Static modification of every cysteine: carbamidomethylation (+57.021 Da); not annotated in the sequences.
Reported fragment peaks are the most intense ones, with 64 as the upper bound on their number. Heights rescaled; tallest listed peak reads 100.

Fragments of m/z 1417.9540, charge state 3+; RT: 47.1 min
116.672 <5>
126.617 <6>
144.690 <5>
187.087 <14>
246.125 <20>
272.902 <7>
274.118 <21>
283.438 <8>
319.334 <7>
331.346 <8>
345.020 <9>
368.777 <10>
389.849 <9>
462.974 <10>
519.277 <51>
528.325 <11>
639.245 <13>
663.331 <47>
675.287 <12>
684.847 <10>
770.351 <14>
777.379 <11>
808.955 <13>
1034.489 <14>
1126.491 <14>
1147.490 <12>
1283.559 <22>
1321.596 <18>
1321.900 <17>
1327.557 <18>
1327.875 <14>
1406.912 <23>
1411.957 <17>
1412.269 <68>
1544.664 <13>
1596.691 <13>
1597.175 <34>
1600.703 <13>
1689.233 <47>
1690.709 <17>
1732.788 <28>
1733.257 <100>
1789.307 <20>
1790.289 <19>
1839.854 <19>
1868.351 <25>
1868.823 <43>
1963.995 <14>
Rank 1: SWNEGTLSGQSSESGIEEELHHESGQYQMEQNGSPTSSK
Confidence in the match: 90%
Chemical formula: C174H263N51O72S; Theoretical neutral mass: 4250.8207 Da; Precursor error: +4.6 ppm; Explained intensity: 42%; Bonds covered: 10 of 38; Organism: Homo sapiens; Observed mass: 4250.840 Da
Peaks accounted for:
519.28,y5
663.33,y7
777.38,y8
1034.49,y10
1596.69,y29++
1689.23,y31++
1789.31,y33++
1868.35,y35++
274.12,b2
1147.49,b11
1544.66,y28-NH3++
770.35,b7-H2O
1600.70,b29-H2O++
246.13,a2
1411.96,prec-H2O+++
1412.27,prec-NH3+++

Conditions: The sample derives from Homo sapiens. enzyme=trypsin. Spectra were acquired by HCD fragmentation.